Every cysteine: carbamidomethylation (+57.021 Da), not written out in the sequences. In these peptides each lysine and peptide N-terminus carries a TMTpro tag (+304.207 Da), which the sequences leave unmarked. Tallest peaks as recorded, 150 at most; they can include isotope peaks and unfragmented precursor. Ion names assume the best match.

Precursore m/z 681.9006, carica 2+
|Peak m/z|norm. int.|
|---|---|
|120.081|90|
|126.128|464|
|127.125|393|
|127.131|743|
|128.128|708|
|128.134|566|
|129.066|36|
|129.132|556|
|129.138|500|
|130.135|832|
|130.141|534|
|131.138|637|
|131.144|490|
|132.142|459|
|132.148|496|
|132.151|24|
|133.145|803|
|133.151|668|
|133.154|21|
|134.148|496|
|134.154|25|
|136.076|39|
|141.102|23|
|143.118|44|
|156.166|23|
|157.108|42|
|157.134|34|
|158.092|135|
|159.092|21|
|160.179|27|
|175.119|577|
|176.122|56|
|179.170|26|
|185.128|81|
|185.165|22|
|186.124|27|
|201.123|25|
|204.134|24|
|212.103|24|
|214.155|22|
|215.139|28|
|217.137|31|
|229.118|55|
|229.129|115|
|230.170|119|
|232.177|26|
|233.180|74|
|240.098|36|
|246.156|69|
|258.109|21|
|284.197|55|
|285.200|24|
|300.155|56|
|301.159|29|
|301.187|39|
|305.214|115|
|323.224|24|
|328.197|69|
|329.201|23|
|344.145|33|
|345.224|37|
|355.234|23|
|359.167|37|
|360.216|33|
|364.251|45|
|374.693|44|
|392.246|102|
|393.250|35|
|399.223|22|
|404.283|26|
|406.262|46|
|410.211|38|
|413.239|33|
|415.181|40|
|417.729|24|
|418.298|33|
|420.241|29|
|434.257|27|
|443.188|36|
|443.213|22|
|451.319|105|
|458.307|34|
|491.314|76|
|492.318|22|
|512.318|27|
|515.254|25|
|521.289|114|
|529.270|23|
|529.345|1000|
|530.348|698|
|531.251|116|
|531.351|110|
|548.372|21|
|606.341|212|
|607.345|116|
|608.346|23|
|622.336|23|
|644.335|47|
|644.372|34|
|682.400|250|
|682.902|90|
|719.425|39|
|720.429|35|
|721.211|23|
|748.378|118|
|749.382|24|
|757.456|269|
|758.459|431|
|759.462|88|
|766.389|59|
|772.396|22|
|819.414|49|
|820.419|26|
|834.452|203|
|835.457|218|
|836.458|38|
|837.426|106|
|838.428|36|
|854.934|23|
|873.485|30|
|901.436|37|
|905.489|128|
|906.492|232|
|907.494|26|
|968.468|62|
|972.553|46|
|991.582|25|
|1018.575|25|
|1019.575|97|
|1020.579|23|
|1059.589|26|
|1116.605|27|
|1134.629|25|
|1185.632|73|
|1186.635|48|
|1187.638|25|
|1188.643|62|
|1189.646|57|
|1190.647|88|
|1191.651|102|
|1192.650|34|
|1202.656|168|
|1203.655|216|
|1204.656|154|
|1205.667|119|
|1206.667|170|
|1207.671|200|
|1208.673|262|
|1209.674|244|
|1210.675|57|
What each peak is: y(1) +R (175.119); y(2) +A (246.156); y(3) +V (345.224); y(4) +L (458.307); y(5) +A (529.345); y(6) +D (644.372); y(7) +L (757.456); b(1) +S (392.246); b(2) +V (491.314); b(3) +D (606.341); b(4) +L (719.425); b(5) +D (834.452); b(6) +A (905.489); b(7) +L (1018.575); y(1)-18 (157.108); y(1)-17 (158.092); y(2)-17 (229.129); y(3)-17 (328.197); y(5)-17 (512.318); a(1) (364.251); int. ALV (284.197); int. LDA (300.155); int. DLD (344.145); int. ALVA (355.234); int. DALV (399.223); int. LDAL (413.239); int. DLDA (415.181); int. VDLD (443.213); tag ion (305.214); reporter ion (126.128); reporter ion (127.125); reporter ion (127.131); reporter ion (128.128); reporter ion (128.134); reporter ion (129.132); reporter ion (129.138); reporter ion (130.135); reporter ion (130.141); reporter ion (131.138); reporter ion (131.144); reporter ion (132.142); reporter ion (132.148); reporter ion (132.151); reporter ion (133.145); reporter ion (133.151); reporter ion (133.154); reporter ion (134.148); reporter ion (134.154); y(1)+i (176.122); int. ALV+i (285.200); y(3)-17+i (329.201); b(1)+i (393.250); b(2)+i (492.318); y(5)+i (530.348); y(5)+2i (531.351); b(3)+i (607.345); b(3)+2i (608.346); b(4)+i (720.429); b(5)+i (835.457); b(5)+2i (836.458)
Best hit: SVDLDALVAR (0.99)
Calculated monoisotopic mass: 1361.7839 Da
Precursor error: +2.0 ppm
Matched intensity: 71%
Taxon: Rattus norvegicus
Neutral mass: 1361.787 Da
Stretches of unproven order: none

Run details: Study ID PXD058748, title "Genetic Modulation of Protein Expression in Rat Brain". Derived from Rattus norvegicus. Conditions of this sample: material: whole brain. Digestion enzyme: trypsin. Acquisition details: instrument Orbitrap Fusion, fragmentation HCD.